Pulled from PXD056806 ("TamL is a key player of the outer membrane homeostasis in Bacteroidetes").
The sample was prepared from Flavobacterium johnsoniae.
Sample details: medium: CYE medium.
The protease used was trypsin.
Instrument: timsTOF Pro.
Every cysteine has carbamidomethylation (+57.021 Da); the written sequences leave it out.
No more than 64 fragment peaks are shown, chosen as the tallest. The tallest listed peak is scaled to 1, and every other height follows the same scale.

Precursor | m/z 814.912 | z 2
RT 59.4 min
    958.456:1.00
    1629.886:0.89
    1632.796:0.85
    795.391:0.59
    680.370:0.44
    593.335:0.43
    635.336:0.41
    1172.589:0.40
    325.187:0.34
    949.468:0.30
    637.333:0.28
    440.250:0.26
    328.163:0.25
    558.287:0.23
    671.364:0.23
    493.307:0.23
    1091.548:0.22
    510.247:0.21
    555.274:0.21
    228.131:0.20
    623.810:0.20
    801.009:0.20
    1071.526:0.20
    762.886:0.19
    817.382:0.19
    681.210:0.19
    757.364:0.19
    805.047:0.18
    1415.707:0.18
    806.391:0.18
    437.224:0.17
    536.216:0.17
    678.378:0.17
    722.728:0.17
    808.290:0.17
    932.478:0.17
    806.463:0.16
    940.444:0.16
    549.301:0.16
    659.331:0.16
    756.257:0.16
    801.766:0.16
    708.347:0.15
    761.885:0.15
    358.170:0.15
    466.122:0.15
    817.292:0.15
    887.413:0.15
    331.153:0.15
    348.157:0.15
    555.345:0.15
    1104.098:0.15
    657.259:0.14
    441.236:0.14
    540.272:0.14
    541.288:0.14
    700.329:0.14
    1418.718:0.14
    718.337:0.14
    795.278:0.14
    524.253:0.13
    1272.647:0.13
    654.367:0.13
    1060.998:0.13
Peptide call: NVGSVTLYDSPTFTK (99%)
Modified residues: none; Chemical formula: C73H113N17O25; Matched intensity: 32%; Stretches of unproven order: N1-V2, G3-S4, P11-K15
Marked peaks: 358.170 [b4] | 540.272 [b6-H2O] | 558.287 [b6] | 593.335 [y5] | 671.364 [b7] | 680.370 [y6] | 708.347 [y13++] | 795.391 [y7] | 806.391 [prec-NH3++] | 940.444 [y8-H2O] | 949.468 [b9] | 958.456 [y8] | 1071.526 [y9] | 1172.589 [y10] | 1415.707 [y13]